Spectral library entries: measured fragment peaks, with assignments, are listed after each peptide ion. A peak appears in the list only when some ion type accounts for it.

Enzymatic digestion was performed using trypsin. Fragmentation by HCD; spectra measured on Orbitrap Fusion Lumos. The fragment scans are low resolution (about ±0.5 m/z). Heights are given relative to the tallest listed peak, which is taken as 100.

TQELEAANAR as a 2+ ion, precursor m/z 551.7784
175.11 5 y_1
202.15 2 a_2
212.14 4 b_2-H2O
230.13 41 b_2
246.27 3 y_2
341.19 4 b_3-H2O
359.21 23 b_3
360.24 8 y_3
431.30 11 y_4
432.26 3 y_4 13C
437.25 3 y_8²⁺
454.22 3 b_4-H2O
455.27 3 b_4-NH3
472.32 4 b_4
492.38 13 y_9-H2O²⁺
502.34 36 y_5
503.44 10 y_5 13C
613.32 5 y_6-H2O
631.35 50 y_6
632.34 14 y_6 13C
744.42 51 y_7
745.43 21 y_7 13C
855.48 11 y_8-H2O
873.52 100 y_8
874.53 49 y_8 13C
984.55 9 y_9-NH3
985.54 5 y_9-NH3 13C
ID confidence: 0.99

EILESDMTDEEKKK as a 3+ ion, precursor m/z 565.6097
215.12 41 a_2
243.15 22 b_2
275.26 6 y_2
338.23 8 b_3-H2O
403.24 6 y_3
504.65 10 y_8²⁺
532.42 7 y_4
553.38 8 y_9-H2O²⁺
562.45 14 y_9²⁺
606.01 100 y_10²⁺
661.57 92 y_5
662.44 21 y_5 13C
670.57 62 y_11²⁺
727.11 59 y_12²⁺
776.46 11 y_6
777.56 7 y_6 13C
877.48 16 y_7
878.48 7 y_7 13C
1008.55 11 y_8
1009.60 6 y_8 13C
1123.66 5 y_9
1210.61 14 y_10
1211.61 10 y_10 13C
ID confidence: 0.99

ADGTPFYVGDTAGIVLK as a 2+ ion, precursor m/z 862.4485
159.07 7 a_2
187.06 6 b_2
244.09 15 b_3
260.15 13 y_2
317.14 7 a_4
327.18 14 b_4-H2O
345.27 16 b_4
359.23 18 y_3
360.24 6 y_3 13C
424.17 5 b_5-H2O
442.36 8 b_5
529.42 10 y_5
571.28 8 b_6-H2O
600.41 10 y_6
642.07 6 y_12²⁺
690.54 41 y_13²⁺
701.48 19 y_7
702.45 5 y_7 13C
734.39 8 b_7-H2O
816.51 8 y_8
833.25 10 b_8-H2O
873.56 100 y_9
874.61 28 y_9 13C
908.39 13 b_9
972.59 58 y_10
973.63 29 y_10 13C
1135.71 64 y_11
1136.71 34 y_11 13C
1234.64 5 b_13-H2O
1282.82 28 y_12
1283.86 10 y_12 13C
1379.84 58 y_13
1380.81 40 y_13 13C
ID confidence: 0.99

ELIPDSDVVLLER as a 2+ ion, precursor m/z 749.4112
175.12 3 y_1
215.13 23 a_2
225.16 5 b_2-H2O
243.12 31 b_2
417.24 4 y_3
425.23 3 a_4
530.37 5 y_4
531.38 2 y_4 13C
572.01 33 y_10²⁺
628.50 6 y_11²⁺
629.44 9 y_5
630.44 2 y_5 13C
728.54 10 y_6
729.48 3 y_6 13C
825.46 3 y_7-H2O
843.54 5 y_7
844.53 3 y_7 13C
930.55 19 y_8
931.55 7 y_8 13C
1045.62 14 y_9
1046.60 6 y_9 13C
1124.63 2 y_10-H2O
1142.65 100 y_10
1143.65 55 y_10 13C
1255.74 4 y_11
ID confidence: 0.99

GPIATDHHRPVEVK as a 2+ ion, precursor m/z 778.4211
155.08 12 b_2
246.22 9 y_2
501.44 10 y_8²⁺
555.35 12 b_6
571.45 19 y_5
609.59 11 y_10²⁺
645.05 30 y_11²⁺
656.02 48 b_12²⁺
692.49 12 b_7 or y_12-H2O²⁺
705.57 30 b_13²⁺
727.52 14 y_6
769.67 100 prec-H2O²⁺
829.46 8 b_8
864.55 19 y_7
985.58 17 b_9
986.53 8 b_9 13C
1001.61 37 y_8
1002.59 16 y_8 13C
1116.60 14 y_9
1217.65 18 y_10
1218.63 9 y_10 13C
1288.68 19 y_11
1289.70 11 y_11 13C
ID confidence: 0.99